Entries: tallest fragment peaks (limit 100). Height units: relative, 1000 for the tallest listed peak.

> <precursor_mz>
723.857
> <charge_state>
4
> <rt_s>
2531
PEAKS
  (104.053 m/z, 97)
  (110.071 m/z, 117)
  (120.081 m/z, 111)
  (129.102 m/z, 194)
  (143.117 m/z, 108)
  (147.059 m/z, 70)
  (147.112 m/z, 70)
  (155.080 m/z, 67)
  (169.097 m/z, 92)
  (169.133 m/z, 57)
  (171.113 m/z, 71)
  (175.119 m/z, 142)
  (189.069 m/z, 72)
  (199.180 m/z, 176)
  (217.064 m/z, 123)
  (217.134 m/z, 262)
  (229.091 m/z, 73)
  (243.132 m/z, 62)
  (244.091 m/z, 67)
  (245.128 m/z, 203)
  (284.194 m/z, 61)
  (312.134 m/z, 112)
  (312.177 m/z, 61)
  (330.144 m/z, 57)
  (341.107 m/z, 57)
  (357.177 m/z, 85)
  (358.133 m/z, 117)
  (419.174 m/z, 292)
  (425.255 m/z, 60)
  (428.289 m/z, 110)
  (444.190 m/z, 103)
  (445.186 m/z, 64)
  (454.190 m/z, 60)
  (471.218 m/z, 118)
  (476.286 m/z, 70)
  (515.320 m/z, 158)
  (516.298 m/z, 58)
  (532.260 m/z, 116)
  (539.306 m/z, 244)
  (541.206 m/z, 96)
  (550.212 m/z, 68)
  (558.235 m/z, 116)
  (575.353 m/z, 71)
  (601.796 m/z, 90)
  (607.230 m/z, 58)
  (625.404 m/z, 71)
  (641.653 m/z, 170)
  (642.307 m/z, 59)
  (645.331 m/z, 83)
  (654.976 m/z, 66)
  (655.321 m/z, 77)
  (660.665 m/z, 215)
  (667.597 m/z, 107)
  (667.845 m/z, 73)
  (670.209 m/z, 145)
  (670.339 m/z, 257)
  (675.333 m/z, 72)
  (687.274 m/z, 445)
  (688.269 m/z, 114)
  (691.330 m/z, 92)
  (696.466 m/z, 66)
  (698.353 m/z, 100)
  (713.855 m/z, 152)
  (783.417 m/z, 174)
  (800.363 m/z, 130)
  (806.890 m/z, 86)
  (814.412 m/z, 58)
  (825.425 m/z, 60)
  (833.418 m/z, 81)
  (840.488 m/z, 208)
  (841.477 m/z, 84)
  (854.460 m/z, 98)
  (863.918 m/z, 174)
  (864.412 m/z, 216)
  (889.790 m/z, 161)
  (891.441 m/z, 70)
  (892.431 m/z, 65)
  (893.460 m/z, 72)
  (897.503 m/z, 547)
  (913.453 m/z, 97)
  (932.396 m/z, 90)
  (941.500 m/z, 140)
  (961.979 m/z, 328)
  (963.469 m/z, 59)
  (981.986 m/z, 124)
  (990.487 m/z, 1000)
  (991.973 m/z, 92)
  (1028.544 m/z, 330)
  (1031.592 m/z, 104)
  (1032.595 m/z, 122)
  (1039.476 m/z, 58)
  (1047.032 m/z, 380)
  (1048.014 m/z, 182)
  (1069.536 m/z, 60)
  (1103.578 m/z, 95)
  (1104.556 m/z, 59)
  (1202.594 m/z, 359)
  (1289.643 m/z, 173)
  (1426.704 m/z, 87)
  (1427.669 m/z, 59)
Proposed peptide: [Delta:H(2)C(2)]-CSLNNELIGPVNWHGYQSALMNLHR
Confidence in the match: medium
Neutral mass: 2891.399 Da
Labelled peaks:
- 104.053: Imm-M
- 110.071: Imm-H
- 143.117: internal IG-CO
- 155.080: internal GP
- 171.113: internal IG
- 175.119: y1
- 189.069: a2
- 217.064: b2
- 243.132: internal EL
- 244.091: internal NE
- 284.194: internal LIG
- 312.134: b3-H2O
- 312.177: y2
- 330.144: b3
- 357.177: internal NEL
- 358.133: internal NNE
- 425.255: y3
- 444.190: b4
- 471.218: internal LNNE
- 539.306: y4
- 541.206: b5-NH3
- 558.235: b5
- 641.653: y16+++
- 645.331: y11++
- 660.665: y17+++
- 670.339: y5
- 687.274: b6
- 691.330: internal PVNWHG
- 698.353: y18+++
- 713.855: y12++
- 783.417: y6
- 800.363: b7
- 806.890: y13++
- 854.460: y7
- 863.918: y14++
- 864.412: y14++ isotope
- 913.453: b8
- 941.500: y8
- 961.979: y16++
- 981.986: y17-NH3++
- 990.487: y17++
- 1047.032: y18++
- 1103.578: y19++
- 1289.643: y11
- 1426.704: y12

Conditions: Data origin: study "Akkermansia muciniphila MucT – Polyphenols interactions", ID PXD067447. Organism: Akkermansia muciniphila ATCC BAA-835. The sample: strain: MucT (ATCC BAA-835); material: cells; medium: basal medium; treatment: vehicle control; time: 12 h. enzyme=trypsin. Fragmentation was carried out by HCD, with Orbitrap Exploris 480 as the instrument.